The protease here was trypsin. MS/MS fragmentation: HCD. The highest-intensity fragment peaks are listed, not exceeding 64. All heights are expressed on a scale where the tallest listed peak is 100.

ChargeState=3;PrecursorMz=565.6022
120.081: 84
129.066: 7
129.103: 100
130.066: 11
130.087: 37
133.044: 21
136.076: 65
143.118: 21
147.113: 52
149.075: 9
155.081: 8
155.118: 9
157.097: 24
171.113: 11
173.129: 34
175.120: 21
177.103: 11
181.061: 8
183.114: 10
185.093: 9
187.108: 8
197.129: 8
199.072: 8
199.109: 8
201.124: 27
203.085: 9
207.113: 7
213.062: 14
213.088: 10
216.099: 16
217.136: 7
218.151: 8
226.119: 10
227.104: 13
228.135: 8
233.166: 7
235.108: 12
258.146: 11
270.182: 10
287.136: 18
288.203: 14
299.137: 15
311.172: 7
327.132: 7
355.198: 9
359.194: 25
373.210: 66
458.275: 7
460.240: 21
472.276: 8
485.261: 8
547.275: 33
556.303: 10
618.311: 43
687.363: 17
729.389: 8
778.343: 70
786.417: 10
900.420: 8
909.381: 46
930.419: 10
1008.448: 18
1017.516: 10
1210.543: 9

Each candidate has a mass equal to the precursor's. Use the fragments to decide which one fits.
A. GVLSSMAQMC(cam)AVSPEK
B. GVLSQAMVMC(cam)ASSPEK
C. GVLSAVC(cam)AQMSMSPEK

Option B.

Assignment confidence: firm
Assignments:
* 147.11 = y1
* 373.21 = y3
* 187.11 = y3++
* 460.24 = y4
* 547.28 = y5
* 618.31 = y6
* 778.34 = y7
* 909.38 = y8
* 1008.45 = y9
* 157.10 = b2
* 270.18 = b3
* 786.42 = b8
* 130.09 = y1-NH3
* 258.15 = y2-H2O
* 355.20 = y3-H2O
* 129.10 = a2
* 173.13 = int. LS-CO
* 183.11 = int. LS-H2O
* 185.09 = int. SP
* 199.11 = int. PE-CO
* 201.12 = int. LS
* 203.09 = int. AM
* 216.10 = int. SQ
* 227.10 = int. PE
* 287.14 = int. SQA
* 133.04 = imm C(cam)